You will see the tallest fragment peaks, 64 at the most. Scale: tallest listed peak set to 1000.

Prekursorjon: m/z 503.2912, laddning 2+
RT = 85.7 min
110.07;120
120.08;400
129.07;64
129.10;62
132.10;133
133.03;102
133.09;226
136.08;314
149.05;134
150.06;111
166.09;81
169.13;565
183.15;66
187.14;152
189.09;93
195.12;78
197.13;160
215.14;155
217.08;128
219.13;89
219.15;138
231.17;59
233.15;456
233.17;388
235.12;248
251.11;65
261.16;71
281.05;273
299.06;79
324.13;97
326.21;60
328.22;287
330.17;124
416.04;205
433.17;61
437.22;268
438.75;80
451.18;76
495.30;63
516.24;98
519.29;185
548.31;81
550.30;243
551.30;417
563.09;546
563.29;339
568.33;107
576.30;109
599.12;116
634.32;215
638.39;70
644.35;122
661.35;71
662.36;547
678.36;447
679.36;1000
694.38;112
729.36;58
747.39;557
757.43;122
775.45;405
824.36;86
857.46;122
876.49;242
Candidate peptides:
- HADLLQPVL, 90%
Formula: C46H76N12O13
Error: +2.4 ppm
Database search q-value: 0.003
Source protein: A-kinase anchor protein 17A (AKAP17A, Q02040)
Residues: 460-468
Protein's organism: Homo sapiens
Residues the ladder does not order: H1-D3
Marked peaks:
- 678.36: b6
- 328.22: y3
- 437.22: b4
- 550.30: b5
- 132.10: y1
- 110.07: imm(H)
- 324.13: b3
- 231.17: y2

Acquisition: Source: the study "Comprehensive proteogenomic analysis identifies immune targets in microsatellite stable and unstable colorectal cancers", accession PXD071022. Sample origin: Homo sapiens. Conditions of this sample: material: primary tumor tissue (rectum); clinical group: rectum adenocarcinoma; extract: HLA class I peptides (W6/32 immunoprecipitation). These are peptides measured without any protease digest. Instrument = Orbitrap Ascend.